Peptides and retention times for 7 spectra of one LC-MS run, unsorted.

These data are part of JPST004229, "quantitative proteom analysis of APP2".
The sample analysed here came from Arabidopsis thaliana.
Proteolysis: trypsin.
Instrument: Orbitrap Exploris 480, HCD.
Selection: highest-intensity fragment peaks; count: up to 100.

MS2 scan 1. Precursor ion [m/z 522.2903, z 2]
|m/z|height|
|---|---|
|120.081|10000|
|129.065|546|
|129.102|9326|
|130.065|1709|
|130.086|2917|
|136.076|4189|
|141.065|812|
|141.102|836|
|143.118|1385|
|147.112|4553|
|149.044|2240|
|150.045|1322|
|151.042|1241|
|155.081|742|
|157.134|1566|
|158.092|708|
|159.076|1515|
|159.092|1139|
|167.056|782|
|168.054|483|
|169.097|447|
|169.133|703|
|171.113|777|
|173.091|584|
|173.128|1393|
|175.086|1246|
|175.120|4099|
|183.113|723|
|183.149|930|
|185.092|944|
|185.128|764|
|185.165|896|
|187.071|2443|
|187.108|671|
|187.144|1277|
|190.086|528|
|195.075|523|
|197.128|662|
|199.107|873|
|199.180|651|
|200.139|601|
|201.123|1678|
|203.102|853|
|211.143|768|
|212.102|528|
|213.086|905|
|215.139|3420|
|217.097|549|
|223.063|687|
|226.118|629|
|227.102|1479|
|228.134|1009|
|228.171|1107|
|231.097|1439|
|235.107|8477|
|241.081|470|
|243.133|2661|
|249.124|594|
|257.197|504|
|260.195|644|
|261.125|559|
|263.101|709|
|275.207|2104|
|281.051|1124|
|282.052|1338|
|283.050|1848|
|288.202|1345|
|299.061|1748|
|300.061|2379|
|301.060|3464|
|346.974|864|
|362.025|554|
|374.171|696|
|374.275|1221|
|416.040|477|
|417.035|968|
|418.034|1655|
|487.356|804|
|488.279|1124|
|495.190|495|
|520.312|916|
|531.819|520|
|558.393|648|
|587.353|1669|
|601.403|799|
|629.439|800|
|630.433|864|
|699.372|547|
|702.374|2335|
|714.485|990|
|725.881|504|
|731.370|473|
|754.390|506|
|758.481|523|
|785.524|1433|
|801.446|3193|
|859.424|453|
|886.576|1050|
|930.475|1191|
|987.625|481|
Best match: LEVDVAELR
Confidence in the match: very strong
Peak annotations: 158.092 [y1-NH3]; 175.120 [y1]; 215.139 [a2]; 243.133 [b2]; 288.202 [y2]; 488.279 [y4]; 587.353 [y5]; 702.374 [y6]; 801.446 [y7]; 930.475 [y8]
Probable second peptide in the scan: DFGEETTALNIVKK (3+, m/z 522.28): 147.112 [y1]; 263.101 [b2]; 275.207 [y2]; 374.275 [y3]; 487.356 [y4]; 601.403 [y5]; 714.485 [y6]; 785.524 [y7]
RT: 42.2 min

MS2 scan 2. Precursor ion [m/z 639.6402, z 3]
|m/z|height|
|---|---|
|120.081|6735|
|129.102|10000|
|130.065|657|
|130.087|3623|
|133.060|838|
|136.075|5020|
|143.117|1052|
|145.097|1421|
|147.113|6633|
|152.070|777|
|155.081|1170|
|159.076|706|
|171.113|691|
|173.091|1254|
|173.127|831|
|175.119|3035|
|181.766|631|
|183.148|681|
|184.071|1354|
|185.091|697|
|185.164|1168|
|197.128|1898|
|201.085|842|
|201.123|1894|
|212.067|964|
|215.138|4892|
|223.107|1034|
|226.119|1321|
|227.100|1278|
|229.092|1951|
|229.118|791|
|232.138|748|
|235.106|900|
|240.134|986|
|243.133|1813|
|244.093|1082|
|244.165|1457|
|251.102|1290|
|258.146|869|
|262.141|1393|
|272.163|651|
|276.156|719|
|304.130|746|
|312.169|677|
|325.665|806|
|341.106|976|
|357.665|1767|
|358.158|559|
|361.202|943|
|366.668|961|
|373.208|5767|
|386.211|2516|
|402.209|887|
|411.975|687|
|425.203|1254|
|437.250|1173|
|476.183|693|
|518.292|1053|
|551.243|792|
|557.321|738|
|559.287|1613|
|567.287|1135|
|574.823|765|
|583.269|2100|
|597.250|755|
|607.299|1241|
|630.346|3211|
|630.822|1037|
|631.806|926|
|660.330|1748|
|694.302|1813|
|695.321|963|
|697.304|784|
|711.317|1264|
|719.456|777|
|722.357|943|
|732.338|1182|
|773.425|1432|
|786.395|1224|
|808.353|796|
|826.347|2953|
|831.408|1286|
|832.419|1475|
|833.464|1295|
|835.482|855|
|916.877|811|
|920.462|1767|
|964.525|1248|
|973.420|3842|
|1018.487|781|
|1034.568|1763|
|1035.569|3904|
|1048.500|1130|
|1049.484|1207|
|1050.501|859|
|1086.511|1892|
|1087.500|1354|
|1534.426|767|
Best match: EKVNNM[+15.9949]VLFDQGTYDK
Confidence in the match: very strong
Peak annotations: 120.081 [Imm-F]; 129.102 [y1-H2O]; 130.087 [y1-NH3]; 136.075 [Imm-Y]; 147.113 [y1]; 240.134 [b2-H2O]; 258.146 [b2]; 262.141 [y2]; 357.665 [b6-H2O^2]; 358.158 [b6-NH3^2]; 366.668 [b6^2]; 425.203 [y3]; 567.287 [b5-H2O]; 583.269 [y5]; 694.302 [y6-NH3]; 711.317 [y6]; 732.338 [b6]; 808.353 [y7-H2O]; 826.347 [y7]; 831.408 [b7]; 973.420 [y8]; 1086.511 [y9]
RT: 34.0 min

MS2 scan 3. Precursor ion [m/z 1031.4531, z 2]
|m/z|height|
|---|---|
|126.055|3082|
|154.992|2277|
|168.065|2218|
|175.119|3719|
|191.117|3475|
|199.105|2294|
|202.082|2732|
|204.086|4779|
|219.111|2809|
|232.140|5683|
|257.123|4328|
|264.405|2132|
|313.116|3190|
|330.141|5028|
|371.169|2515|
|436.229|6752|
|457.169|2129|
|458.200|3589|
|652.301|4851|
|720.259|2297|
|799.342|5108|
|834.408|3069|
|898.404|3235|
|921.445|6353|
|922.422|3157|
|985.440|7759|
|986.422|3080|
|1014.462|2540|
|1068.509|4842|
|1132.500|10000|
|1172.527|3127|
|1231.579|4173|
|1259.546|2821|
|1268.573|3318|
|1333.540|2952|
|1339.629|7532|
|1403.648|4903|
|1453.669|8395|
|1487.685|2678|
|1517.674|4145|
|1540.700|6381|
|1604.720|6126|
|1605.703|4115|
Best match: SNQQSGGGDVFSVM[+15.9949]SEGFGR
Confidence in the match: very strong
Peak annotations: 175.119 [y1]; 202.082 [b2]; 232.140 [y2]; 257.123 [QQ internal]; 313.116 [b3-NH3]; 330.141 [b3]; 371.169 [NQQ internal]; 436.229 [y4]; 458.200 [b4]; 652.301 [y6]; 799.342 [y7]; 834.408 [y8-CH4SO]; 898.404 [y8]; 921.445 [y9-CH4SO]; 985.440 [y9]; 1068.509 [y10-CH4SO]; 1132.500 [y10]; 1231.579 [y11]; 1339.629 [y13-CH4SO]; 1453.669 [y15-CH4SO]; 1517.674 [y15]; 1540.700 [y16-CH4SO]; 1604.720 [y16]
RT: 41.8 min

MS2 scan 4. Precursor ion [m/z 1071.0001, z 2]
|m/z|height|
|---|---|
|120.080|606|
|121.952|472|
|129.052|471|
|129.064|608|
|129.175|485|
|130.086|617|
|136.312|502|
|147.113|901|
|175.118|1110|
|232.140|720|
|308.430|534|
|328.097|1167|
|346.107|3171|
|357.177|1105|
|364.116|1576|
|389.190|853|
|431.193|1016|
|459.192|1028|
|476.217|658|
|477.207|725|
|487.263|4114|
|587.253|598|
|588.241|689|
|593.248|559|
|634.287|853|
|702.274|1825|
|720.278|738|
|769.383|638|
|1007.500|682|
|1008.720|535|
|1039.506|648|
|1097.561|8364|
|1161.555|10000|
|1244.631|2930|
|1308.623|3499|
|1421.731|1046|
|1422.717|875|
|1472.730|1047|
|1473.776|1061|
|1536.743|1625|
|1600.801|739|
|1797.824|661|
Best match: ESM[+15.9949]LQDLFPTSELM[+15.9949]PGASR
Confidence in the match: very strong
Peak annotations: 120.080 [Imm-F]; 129.064 [GA internal]; 175.118 [y1]; 346.107 [b3-H2O]; 357.177 [LQD internal]; 364.116 [b3]; 459.192 [b4-H2O]; 476.217 [SM[+15.9949]LQ internal]; 477.207 [b4]; 487.263 [y5]; 587.253 [b5-H2O]; 588.241 [b5-NH3]; 634.287 [y6]; 702.274 [b6-H2O]; 720.278 [b6]; 1097.561 [y11-CH4SO]; 1161.555 [y11]; 1244.631 [y12-CH4SO]; 1308.623 [y12]; 1421.731 [y13]; 1472.730 [y14-CH4SO]; 1536.743 [y14]; 1600.801 [y15-CH4SO]
RT: 50.7 min

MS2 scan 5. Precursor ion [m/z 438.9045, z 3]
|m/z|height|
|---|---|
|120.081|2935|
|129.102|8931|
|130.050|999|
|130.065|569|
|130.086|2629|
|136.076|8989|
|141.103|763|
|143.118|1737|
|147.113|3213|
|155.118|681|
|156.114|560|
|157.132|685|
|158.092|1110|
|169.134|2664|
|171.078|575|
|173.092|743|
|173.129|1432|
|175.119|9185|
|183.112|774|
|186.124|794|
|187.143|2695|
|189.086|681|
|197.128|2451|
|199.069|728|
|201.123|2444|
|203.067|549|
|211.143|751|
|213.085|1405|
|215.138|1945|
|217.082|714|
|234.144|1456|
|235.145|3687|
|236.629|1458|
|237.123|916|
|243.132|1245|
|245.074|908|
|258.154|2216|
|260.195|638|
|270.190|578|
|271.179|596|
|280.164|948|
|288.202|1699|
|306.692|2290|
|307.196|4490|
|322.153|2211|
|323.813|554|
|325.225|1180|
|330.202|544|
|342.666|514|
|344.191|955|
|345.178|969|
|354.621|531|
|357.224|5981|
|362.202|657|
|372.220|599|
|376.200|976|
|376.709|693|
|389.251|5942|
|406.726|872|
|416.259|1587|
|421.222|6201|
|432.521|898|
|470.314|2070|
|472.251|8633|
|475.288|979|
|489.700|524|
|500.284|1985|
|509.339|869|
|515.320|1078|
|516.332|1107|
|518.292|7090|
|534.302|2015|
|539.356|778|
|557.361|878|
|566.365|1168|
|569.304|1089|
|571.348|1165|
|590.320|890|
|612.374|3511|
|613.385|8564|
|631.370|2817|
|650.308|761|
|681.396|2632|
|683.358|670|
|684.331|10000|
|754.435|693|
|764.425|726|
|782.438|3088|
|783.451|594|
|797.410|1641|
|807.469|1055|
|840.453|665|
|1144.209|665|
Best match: IRSDPDLETLR
Confidence in the match: very strong
Peak annotations: 158.092 [y1-NH3]; 175.119 [y1]; 186.124 [y3-H2O^2]; 236.629 [b4^2]; 270.190 [b2]; 271.179 [y2-NH3]; 288.202 [y2]; 342.666 [b6^2]; 357.224 [b3]; 372.220 [y3-NH3]; 389.251 [y3]; 472.251 [b4]; 500.284 [y4-H2O]; 518.292 [y4]; 569.304 [b5]; 631.370 [y5]; 684.331 [b6]; 797.410 [b7]
RT: 28.9 min

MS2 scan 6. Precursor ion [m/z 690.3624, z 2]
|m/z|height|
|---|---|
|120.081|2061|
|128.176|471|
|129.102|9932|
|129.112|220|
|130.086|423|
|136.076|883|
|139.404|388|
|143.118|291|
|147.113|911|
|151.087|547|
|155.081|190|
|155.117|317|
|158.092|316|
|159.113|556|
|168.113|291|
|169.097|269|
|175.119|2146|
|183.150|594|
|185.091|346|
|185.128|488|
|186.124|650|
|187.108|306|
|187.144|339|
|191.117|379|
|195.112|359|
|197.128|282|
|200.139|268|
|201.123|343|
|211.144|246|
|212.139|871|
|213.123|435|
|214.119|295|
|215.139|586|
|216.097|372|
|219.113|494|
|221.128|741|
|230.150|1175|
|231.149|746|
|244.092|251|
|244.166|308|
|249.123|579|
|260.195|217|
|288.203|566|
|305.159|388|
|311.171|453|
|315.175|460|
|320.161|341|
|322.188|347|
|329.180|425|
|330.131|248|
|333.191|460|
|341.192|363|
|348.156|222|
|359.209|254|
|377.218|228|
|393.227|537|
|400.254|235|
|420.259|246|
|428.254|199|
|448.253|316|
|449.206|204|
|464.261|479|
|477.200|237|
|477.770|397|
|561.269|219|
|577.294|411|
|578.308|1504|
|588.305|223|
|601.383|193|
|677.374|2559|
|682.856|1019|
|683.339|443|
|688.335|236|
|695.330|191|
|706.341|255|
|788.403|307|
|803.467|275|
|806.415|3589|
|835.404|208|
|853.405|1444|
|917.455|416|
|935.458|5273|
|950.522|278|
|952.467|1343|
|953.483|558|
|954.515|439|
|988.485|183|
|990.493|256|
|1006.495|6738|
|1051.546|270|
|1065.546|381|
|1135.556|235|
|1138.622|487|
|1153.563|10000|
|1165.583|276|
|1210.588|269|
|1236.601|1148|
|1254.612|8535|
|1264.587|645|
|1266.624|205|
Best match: ITNVVGTYEDLR
Confidence in the match: very strong
Peak annotations: 129.112 [Imm-R]; 136.076 [Imm-Y]; 158.092 [y1-NH3]; 175.119 [y1]; 187.144 [a2]; 197.128 [b2-H2O]; 215.139 [b2]; 288.203 [y2]; 311.171 [b3-H2O]; 329.180 [b3]; 400.254 [a4]; 428.254 [b4]; 695.330 [y5]; 835.404 [y7-H2O]; 853.405 [y7]; 935.458 [y8-NH3]; 952.467 [y8]; 1051.546 [y9]; 1165.583 [y10]; 1266.624 [y11]
RT: 41.1 min

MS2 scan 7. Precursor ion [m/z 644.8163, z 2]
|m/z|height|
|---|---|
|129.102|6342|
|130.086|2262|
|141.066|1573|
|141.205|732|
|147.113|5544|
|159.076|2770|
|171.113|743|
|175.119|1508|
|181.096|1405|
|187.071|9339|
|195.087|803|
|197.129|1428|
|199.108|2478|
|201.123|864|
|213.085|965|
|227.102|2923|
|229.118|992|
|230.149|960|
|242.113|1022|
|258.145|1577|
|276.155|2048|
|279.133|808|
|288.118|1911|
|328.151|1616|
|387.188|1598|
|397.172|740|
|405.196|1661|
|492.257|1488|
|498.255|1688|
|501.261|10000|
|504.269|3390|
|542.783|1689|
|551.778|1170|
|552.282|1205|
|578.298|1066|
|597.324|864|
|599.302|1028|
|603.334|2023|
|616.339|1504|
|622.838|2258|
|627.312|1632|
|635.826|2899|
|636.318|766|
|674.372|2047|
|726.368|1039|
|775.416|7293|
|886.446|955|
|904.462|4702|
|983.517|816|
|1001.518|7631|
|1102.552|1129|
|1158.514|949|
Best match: GETPETAVVEEK
Confidence in the match: very strong
Peak annotations: 129.102 [y1-H2O]; 130.086 [y1-NH3]; 147.113 [y1]; 159.076 [a2]; 171.113 [AV internal]; 181.096 [TP-H2O internal]; 187.071 [b2]; 199.108 [TP internal]; 201.123 [VE-CO internal]; 227.102 [PE internal]; 229.118 [VE internal]; 258.145 [y2-H2O]; 276.155 [y2]; 288.118 [b3]; 328.151 [ETP internal]; 387.188 [y3-H2O]; 405.196 [y3]; 492.257 [y9-H2O^2]; 498.255 [PETAV internal]; 501.261 [y9^2]; 504.269 [y4]; 542.783 [y10-H2O^2]; 597.324 [PETAVV internal]; 603.334 [y5]; 674.372 [y6]; 775.416 [y7]; 886.446 [y8-H2O]; 904.462 [y8]; 1001.518 [y9]; 1102.552 [y10]
RT: 23.9 min